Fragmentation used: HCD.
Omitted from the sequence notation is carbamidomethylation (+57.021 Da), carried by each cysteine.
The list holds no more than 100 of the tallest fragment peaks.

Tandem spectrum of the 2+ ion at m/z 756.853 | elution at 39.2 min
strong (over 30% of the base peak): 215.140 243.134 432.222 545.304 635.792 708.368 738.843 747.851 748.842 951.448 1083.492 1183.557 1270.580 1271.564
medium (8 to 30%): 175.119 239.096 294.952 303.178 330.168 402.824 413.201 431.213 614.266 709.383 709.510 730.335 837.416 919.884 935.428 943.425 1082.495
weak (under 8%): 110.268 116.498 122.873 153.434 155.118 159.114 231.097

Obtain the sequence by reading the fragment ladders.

Neutral mass 1511.691 Da (precursor m/z 756.853, 2+).

Beginning at water plus a proton (19.018), read the y ions from the C-terminus:
y1 175.119: +156.101 = R
y2 303.178: +128.059 = Q
y3 432.222: +129.044 = E
y4 545.304: +113.082 = L/I
y5 708.368: +163.064 = Y
y6 837.416: +129.048 = E
y7 951.448: +114.032 = N
y8 1082.495: +131.047 = M
y9 1183.557: +101.062 = T
y10 1270.580: +87.023 = S
Subtracting the last y ion from MH+: 242.12 = maybe E + L/I, or K + N, or N + Q; order not shown

b-ion ladder, read starting at the N-terminus, from a single proton (1.007):
b2 243.134: +242.127 = maybe E + L/I, or K + N; order not shown
b3 330.168: +87.034 = S
b4 431.213: +101.045 = T

So far the sequence reads [242.127 Da]STMNEYLEQR, with masses in place of the unread parts. Mass does not tell L from I, so L stands for either.

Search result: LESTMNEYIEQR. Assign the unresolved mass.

242.127 = LE (calculated 242.127)
Calculated mass 1511.693 Da; observed 1511.691 Da.

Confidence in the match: 99%
Ions assigned: y1+ (175.119), a2+ (215.140), b2+ (243.134), y2+ (303.178), b3+ (330.168), b4-H2O+ (413.201), b4+ (431.213), y3+ (432.222), y4+ (545.304), y10++ (635.792), y5+ (708.368), prec-H2O++ (747.851), y6+ (837.416), y7+ (951.448), y8+ (1082.495), y8+ 13C (1083.492), y9+ (1183.557), y10+ (1270.580)